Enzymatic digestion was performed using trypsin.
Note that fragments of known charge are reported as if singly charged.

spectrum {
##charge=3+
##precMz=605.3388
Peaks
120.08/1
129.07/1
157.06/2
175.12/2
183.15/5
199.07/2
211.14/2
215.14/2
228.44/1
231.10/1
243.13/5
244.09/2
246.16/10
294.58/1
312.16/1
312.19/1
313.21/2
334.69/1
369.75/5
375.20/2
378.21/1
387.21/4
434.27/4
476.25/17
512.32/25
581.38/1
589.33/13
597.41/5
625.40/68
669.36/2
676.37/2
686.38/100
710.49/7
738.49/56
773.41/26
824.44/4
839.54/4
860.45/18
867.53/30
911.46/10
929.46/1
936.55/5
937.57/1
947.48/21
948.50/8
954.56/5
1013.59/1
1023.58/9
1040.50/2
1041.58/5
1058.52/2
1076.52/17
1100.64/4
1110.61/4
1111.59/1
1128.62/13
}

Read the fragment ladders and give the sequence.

The precursor's neutral mass is 1812.995 Da, given m/z 605.3388 and charge 3+.

The y series is read from the C-terminus and starts from water plus a proton (19.018):
y1 175.12: +156.10 = R
y2 246.16: +71.04 = A
y3 375.20: +129.04 = E
y4 476.25: +101.05 = T
y5 589.33: +113.08 = L/I
y6 686.38: +97.05 = P
y7 773.41: +87.03 = S
y8 860.45: +87.04 = S
y9 947.48: +87.03 = S
y10 1076.52: +129.04 = E
From the final y ion to the full peptide (MH+): 737.48 = residues not identified by this step

b series read N-terminus first; origin at a proton (1.007):
b? 512.32: +511.31 = residues not identified by this step
b? 625.40: +113.08 = L/I
b? 738.49: +113.09 = L/I
b? 867.53: +129.04 = E
b? 954.56: +87.03 = S
b? 1128.62: +174.06 = tentatively S + S

That gives [511.31 Da]LLESSSPLTEAR; these steps do not settle the rest. Each L may be isoleucine.

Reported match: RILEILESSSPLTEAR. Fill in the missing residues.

- RILE: calculated 511.312, observed 511.31
Calculated mass 1812.995 Da; observed 1812.995 Da.

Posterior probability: 99%
Fragment annotation: {"175.12": "y(1)", "183.15": "int(PL-CO)", "211.14": "int(PL)", "215.14": "int(LT)", "231.10": "int(TE)", "243.13": "int(LE)", "246.16": "y(2)", "312.19": "int(PLT)", "313.21": "b(5)(2+)", "334.69": "y(6)-H2O(2+)", "369.75": "b(6)(2+)", "375.20": "y(3)", "387.21": "y(7)(2+)", "434.27": "b(7)(2+)", "476.25": "y(4)", "512.32": "b(4)", "589.33": "y(5)", "597.41": "a(5)", "625.40": "b(5)", "669.36": "y(6)-NH3", "686.38": "y(6)", "710.49": "a(6)", "738.49": "b(6)", "773.41": "y(7)", "839.54": "a(7)", "860.45": "y(8)", "867.53": "b(7)", "929.46": "y(9)-H2O", "936.55": "b(8)-H2O", "947.48": "y(9)", "954.56": "b(8)", "1023.58": "b(9)-H2O", "1058.52": "y(10)-H2O", "1076.52": "y(10)", "1100.64": "a(10)", "1110.61": "b(10)-H2O", "1111.59": "b(10)-NH3", "1128.62": "b(10)"}